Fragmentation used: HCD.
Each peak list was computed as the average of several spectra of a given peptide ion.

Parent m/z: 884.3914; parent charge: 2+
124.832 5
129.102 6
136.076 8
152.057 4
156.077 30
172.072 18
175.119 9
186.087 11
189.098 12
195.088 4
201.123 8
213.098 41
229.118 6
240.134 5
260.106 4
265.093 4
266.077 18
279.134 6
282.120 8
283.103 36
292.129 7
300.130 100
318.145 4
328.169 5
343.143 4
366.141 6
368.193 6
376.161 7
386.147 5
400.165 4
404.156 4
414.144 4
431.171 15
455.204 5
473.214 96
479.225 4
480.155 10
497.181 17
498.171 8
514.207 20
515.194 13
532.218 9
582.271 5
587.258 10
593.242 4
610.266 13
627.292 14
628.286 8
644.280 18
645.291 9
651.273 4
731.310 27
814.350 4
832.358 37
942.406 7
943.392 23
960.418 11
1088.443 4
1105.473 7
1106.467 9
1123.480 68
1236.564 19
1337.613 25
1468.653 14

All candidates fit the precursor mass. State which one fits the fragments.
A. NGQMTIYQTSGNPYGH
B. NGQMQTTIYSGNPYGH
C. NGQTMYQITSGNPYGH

Candidate A. For the b and y ions, the match counts are 17 for A, 12 for B and 13 for C.

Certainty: 99%
Labelled peaks:
mz,ion
300.130,b3
473.214,y4
1123.480,y10
213.098,y2
832.358,y8
283.103,b3-NH3
156.077,y1
731.310,y7
1337.613,y12
943.392,y9-NH3
514.207,b5-H2O
1236.564,y11
644.280,y6
172.072,b2
431.171,b4
627.292,b6-H2O
1468.653,y13
610.266,y11-NH3++
515.194,b5-NH3
960.418,y9
186.087,GQ internal
587.258,y5
645.291,y6 iso1
532.218,b5
1106.467,y10-H2O iso1
282.120,b3-H2O
136.076,Y immonium
628.286,b6-H2O iso1
376.161,y3
1105.473,y10-H2O
942.406,y9-H2O
292.129,YQ internal
455.204,y4-H2O
414.144,b4-NH3
195.088,y2-H2O
260.106,QM internal
814.350,y8-H2O
318.145,PYG internal